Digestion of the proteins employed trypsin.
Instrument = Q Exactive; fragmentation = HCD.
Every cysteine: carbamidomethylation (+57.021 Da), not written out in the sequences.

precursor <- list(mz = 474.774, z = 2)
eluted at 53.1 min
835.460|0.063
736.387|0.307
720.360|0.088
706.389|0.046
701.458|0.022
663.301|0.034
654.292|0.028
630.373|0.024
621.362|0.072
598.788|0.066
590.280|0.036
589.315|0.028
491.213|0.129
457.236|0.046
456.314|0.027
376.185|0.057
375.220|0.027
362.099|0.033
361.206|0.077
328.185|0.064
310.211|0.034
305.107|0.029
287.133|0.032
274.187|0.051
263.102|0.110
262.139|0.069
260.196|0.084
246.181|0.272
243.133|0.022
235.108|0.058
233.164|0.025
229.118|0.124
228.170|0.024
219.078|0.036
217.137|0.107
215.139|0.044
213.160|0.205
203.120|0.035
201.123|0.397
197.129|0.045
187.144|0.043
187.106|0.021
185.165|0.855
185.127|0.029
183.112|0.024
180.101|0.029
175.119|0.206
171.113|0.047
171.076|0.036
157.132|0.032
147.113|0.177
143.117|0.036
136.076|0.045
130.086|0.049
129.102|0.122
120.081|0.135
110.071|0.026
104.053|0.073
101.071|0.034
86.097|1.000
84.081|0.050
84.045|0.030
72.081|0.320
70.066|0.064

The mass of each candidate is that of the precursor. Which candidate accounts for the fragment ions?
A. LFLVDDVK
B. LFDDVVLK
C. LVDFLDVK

Pick C, LVDFLDVK.

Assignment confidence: secure, 99%
Fragment matches:
| m/z | ion |
|---|---|
| 72.081 | imm V |
| 84.081 | imm K-NH3 |
| 86.097 | imm L/I |
| 120.081 | imm F |
| 129.102 | y1-H2O |
| 130.086 | y1-NH3 |
| 147.113 | y1 |
| 185.165 | a2 |
| 201.123 | int LD-CO |
| 213.160 | b2 |
| 228.170 | y2-H2O |
| 229.118 | int LD |
| 235.108 | int DF-CO |
| 246.181 | y2 |
| 263.102 | int DF |
| 328.185 | b3 |
| 361.206 | y3 |
| 376.185 | int DFL |
| 491.213 | int DFLD |
| 621.362 | y5 |
| 736.387 | y6 |
| 835.460 | y7 |